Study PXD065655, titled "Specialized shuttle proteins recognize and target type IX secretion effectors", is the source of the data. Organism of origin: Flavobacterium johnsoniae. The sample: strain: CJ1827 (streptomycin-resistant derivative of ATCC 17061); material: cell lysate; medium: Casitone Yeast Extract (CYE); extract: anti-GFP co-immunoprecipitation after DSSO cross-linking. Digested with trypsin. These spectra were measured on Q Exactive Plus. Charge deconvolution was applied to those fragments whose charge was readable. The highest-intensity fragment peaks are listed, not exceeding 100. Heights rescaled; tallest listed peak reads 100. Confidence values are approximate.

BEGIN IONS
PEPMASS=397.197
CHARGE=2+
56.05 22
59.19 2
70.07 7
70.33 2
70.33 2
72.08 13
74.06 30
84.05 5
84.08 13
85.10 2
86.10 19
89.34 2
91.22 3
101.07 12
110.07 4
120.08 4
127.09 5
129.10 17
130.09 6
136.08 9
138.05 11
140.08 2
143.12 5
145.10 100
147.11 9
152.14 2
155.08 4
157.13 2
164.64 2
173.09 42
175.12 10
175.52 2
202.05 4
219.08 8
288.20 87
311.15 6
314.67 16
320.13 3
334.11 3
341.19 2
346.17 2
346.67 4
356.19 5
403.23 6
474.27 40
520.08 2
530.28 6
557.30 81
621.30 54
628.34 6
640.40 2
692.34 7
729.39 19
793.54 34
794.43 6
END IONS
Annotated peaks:
175.12	y1
288.20	y2
403.23	y3
474.27	y4
621.30	y5
311.15	y5^2+
692.34	y6
346.67	y6^2+
173.09	b2
320.13	b3
557.30	y5-CH4SO
628.34	y6-CH4SO
314.67	y6-CH4SO^2+
155.08	b2-H2O
74.06	a1
145.10	a2
219.08	internal AM[Oxidation]
334.11	internal M[Oxidation]AD
86.10	imm. L/I
Leading candidate: TAM[Oxidation]ADLR
Est. probability: 0.99
Modified residues: oxidation on M3
Formula: C31H56N10O12S
Monoisotopic mass: 792.3800 Da
Matched intensity: 68%
Cleavages seen: 6 of 6
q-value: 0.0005
Protein: Uncharacterized conserved protein (SAMN05444388_11022, A0A1M5SJA8)
Position in protein: 233-239
Precursor neutral mass: 792.379 Da